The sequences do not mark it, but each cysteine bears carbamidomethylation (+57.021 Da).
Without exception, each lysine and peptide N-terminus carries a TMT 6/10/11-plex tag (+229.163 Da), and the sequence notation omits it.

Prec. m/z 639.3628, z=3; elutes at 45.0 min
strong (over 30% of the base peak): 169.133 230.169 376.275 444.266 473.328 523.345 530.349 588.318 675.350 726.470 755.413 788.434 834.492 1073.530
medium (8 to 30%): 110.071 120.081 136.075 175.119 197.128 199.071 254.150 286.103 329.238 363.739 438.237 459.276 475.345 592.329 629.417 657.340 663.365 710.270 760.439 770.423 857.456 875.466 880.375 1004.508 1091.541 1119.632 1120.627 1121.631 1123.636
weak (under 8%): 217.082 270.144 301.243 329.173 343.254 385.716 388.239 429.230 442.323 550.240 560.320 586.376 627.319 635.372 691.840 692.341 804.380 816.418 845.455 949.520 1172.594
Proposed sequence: SAAESISESVPVGPK (almost certain)
Chemical formula: C78[13C]8H144N18[15N]2O28 | Precursor error: -0.1 ppm | Share of listed intensity explained: 57% | Bond coverage: 13 of 14 | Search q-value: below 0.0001 | From protein: Ubiquitin carboxyl-terminal hydrolase 5 (Usp5, P56399) | Taxon: Mus musculus | Neutral mass: 1915.067 Da | Residues the ladder does not order: S1-A2
Annotation: 169.133 int(VP-CO), 197.128 int(VP), 199.071 int(ES-H2O), 217.082 int(ES), 230.169 whole tag, 254.150 int(PVG), 363.739 y5^2, 376.275 y1, 388.239 b2, 459.276 b3, 473.328 y2, 530.349 y3, 560.320 a4, 588.318 b4, 629.417 y4, 657.340 b5-H2O, 675.350 b5, 726.470 y5, 760.439 a6, 770.423 b6-H2O, 788.434 b6, 857.456 b7-H2O, 875.466 b7, 1004.508 b8, 1073.530 b9-H2O, 1091.541 b9, 1172.594 b10-H2O

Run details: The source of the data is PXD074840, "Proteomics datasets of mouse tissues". The sample under study is from Mus musculus. Enzyme: trypsin. Precursors were fragmented using HCD; instrument: Orbitrap Exploris 240.